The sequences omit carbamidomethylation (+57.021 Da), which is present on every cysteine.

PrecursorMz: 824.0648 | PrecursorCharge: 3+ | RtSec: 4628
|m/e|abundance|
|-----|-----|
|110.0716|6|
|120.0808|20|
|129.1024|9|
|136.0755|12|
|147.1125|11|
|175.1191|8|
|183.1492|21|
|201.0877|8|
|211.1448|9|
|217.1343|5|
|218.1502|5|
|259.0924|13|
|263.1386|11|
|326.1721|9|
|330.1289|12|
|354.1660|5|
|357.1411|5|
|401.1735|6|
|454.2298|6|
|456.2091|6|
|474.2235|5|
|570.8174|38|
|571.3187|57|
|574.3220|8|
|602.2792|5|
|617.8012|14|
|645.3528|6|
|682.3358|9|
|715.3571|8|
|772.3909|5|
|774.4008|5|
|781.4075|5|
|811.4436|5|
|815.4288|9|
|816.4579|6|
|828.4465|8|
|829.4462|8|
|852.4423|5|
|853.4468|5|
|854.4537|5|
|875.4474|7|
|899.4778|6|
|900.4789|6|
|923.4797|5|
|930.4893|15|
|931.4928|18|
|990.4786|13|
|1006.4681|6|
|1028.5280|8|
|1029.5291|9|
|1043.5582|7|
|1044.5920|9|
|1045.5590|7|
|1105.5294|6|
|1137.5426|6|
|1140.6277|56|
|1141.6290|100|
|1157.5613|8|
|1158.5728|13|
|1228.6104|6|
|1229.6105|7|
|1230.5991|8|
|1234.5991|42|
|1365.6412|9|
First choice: EEIFGPVM[Oxidation]SVMPFDTEEEVLR [highly likely, 90%]
Modifications: oxidation on M8; Chemical formula: C109H168N24O37S2; Calculated mass: 2469.1444 Da; Precursor mass error: +11.4 ppm; Explained intensity: 21%; Backbone bonds with an ion: 11 of 20; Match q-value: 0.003; Order taken from the database: I3-V7, M8-S9, E17-L20
Peak labels:
mz,ion
120.0808,imm F
175.1191,y(1)
259.0924,b(2)
354.1660,b(3)-18
617.8012,y(10)^2
645.3528,y(5)
772.3909,b(7)
774.4008,y(6)
875.4474,y(7)
990.4786,y(8)
1006.4681,b(9)
1105.5294,b(10)
1137.5426,y(9)
1234.5991,y(10)
1365.6412,y(11)

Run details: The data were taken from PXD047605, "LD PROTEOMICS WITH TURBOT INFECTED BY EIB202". Source species: Scophthalmus maximus. Experimental condition: material: liver lipid droplets; time: 48 hours post-injection; treatment: PBS injection (control). The proteins underwent trypsin digestion. Instrument: Q Exactive HF, HCD.